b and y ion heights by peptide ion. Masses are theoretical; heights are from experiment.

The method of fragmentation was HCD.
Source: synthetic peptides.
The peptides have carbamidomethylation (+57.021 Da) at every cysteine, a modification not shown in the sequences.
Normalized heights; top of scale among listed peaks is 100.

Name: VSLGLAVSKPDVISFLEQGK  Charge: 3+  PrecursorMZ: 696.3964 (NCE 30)
147.1128	14	y1
187.1077	29	b2
204.1343	10	y2
300.1918	6	b3
332.1928	12	y3
357.2133	14	b4
404.7136	3	y7++
461.2354	13	y4
470.2973	5	b5
541.3344	12	b6
574.3195	19	y5
616.8297	13	y11++
640.3846	4	b13++
680.8772	17	y12++
721.3879	16	y6
724.3932	24	y13++
773.9274	33	y14++
808.4199	43	y7
809.4460	100	y15++
865.9880	20	y16++
894.4987	64	y17++
921.5040	15	y8
951.0408	23	y18++
994.5568	24	y19++
1166.6780	12	b12
1232.6521	40	y11

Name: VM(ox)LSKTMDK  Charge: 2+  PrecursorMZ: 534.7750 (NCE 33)
147.1128	35	y1
247.1111	67	b2
262.1397	21	y2
355.1811	1	y6++
360.1952	7	b3
393.1802	12	y3
411.7231	9	y7++
447.2272	3	b4
461.7223	1	b8++
485.2408	71	y8++
494.2279	22	y4
622.3229	14	y5
709.3549	55	y6
807.4103	4	b7
822.4390	100	y7
922.4373	7	b8
969.4744	12	y8

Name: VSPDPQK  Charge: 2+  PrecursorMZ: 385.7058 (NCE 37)
147.1128	18	y1
187.1077	16	b2
244.1292	8	y4++
275.1714	14	y2
292.6556	13	y5++
372.2242	100	y3
487.2511	11	y4
584.3038	8	y5
671.3359	2	y6

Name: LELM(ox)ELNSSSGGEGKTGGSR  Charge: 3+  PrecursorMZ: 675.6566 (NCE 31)
175.1190	17	y1
243.1339	96	b2
356.2180	12	b3
376.1939	13	y4
477.2416	21	y5
496.7414	15	y11++
503.2534	18	b4
540.2574	20	y12++
583.7734	40	y13++
632.2960	21	b5
640.7949	87	y14++
662.3580	26	y7
697.3369	55	y15++
761.8582	100	y16++
835.3759	42	y17++
848.4221	25	y9
891.9180	54	y18++
905.4435	20	y10
992.4756	16	y11

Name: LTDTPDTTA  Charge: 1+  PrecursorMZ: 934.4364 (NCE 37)
191.1026	45	y2
215.1390	74	b2
292.1503	30	y3
330.1660	36	b3
407.1772	7	y4
431.2137	31	b4
504.2300	100	y5
528.2664	5	b5
605.2777	9	y6
643.2933	6	b6

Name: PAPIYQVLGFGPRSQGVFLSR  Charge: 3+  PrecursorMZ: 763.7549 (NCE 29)
169.0972	42	b2
175.1190	29	y1
266.1499	10	b3
379.2340	9	b4
542.2973	8	b5
573.8226	4	y10++
602.3333	17	y11++
670.3559	7	b6
675.8675	8	y12++
704.3782	35	y13++
760.9202	44	y14++
810.4545	37	y15++
874.4838	52	y16++
956.0154	100	y17++
1012.5574	24	y18++
1061.0839	69	y19++
1096.6024	12	y20++

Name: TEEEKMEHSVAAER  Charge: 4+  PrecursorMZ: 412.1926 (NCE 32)
175.1190	35	y1
223.6215	1	y4++
231.0975	27	b2
273.1557	1	y5++
304.1616	12	y2
338.8114	1	b8+++
360.1401	3	b3
367.8221	1	b9+++
374.6627	1	b6++
375.1987	34	y3
385.2012	9	y7++
386.5292	1	y10+++
439.1840	2	b7++
446.2358	100	y4
449.7225	3	y8++
472.5576	1	y12+++
507.7135	5	b8++
515.2427	8	y9++
515.5718	1	y13+++
545.3042	29	y5
551.2295	3	b9++
579.2902	8	y10++
632.3362	41	y6
636.2823	1	b11++
643.8115	4	y11++
748.3182	1	b6
769.3951	6	y7
877.3608	2	b7
898.4377	3	y8
1029.4781	3	y9

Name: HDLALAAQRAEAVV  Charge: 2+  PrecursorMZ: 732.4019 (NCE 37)
118.0863	1	y1
217.1547	2	y2
253.0931	100	b2
366.1772	26	b3
437.2143	30	b4
488.7698	3	b9++
524.2883	2	b10++
550.2984	8	b5
588.8096	12	b11++
621.3355	4	b6
624.3282	8	b12++
644.3726	4	y6
673.8624	3	b13++
692.3726	2	b7
772.4312	6	y7
843.4683	15	y8
914.5054	31	y9
1027.5895	28	y10
1098.6266	34	y11
1176.6119	2	b11
1211.7107	38	y12
1247.6492	2	b12
1326.7375	25	y13

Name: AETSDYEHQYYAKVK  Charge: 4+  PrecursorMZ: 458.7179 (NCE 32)
147.1128	69	y1
201.0870	73	b2
246.1812	27	y2
374.2762	12	y3
443.5593	7	y10+++
445.3133	25	y4
481.9016	7	y11+++
518.7823	44	y8++
544.5948	8	y13+++
583.3036	31	y9++
608.3766	18	y5
664.8353	62	y10++
722.3488	100	y11++
765.8648	99	y12++
771.4399	22	y6
816.3887	27	y13++
899.4985	15	y7

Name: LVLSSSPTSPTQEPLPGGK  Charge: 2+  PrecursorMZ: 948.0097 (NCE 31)
147.1128	2	y1
204.1343	4	y2
213.1598	53	b2
261.1557	7	y3
326.2438	15	b3
358.2085	100	y4
413.2758	10	b4
471.2926	3	y5
500.3079	2	b5
512.2771	3	y10++
555.7931	2	y11++
568.3453	46	y6
587.3399	3	b6
654.8433	13	y13++
697.3879	7	y7
785.4404	1	b8
825.4465	3	y8
841.9334	1	y17++
872.4724	2	b9
926.4942	2	y9
1023.5469	27	y10
1110.5790	9	y11
1198.6313	1	b12
1211.6266	4	y12
1308.6794	41	y13
1327.6740	1	b13
1395.7114	11	y14
1482.7434	6	y15
1537.8108	1	b15
1569.7755	6	y16
1682.8595	2	y17

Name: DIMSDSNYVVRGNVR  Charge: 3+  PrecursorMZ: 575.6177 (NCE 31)
175.1190	4	y1
229.1183	16	b2
274.1874	1	y2
301.1801	1	y5++
350.7143	1	y6++
360.1588	2	b3
400.2485	1	y7++
445.2518	1	y4
447.1908	1	b4
481.7802	1	y8++
538.8016	2	y9++
582.3176	24	y10++
639.8311	17	y11++
683.3471	72	y12++
748.8674	100	y13++
805.4094	1	y14++

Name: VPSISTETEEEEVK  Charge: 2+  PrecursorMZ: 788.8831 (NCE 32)
147.1128	14	y1
197.1284	21	b2
246.1812	16	y2
284.1605	33	b3
375.2238	7	y3
397.2445	7	b4
484.2766	4	b5
504.2664	13	y4
633.3090	12	y5
714.3668	2	b7
739.3489	59	y13++
762.3516	11	y6
863.3993	25	y7
944.4571	3	b9
992.4418	20	y8
1073.4998	4	b10
1093.4895	38	y9
1180.5216	100	y10
1202.5424	3	b11
1293.6056	26	y11
1331.5848	5	b12
1380.6377	52	y12
1477.6904	9	y13

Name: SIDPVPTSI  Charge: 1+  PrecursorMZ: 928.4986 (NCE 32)
132.1019	4	y1
201.1234	10	b2
219.1339	13	y2
316.1503	16	b3
320.1816	9	y3
413.2031	21	b4
417.2344	100	y4
512.2715	5	b5
516.3028	3	y5
609.3243	1	b6
613.3555	6	y6
710.3719	1	b7
728.3825	1	y7
797.4039	1	b8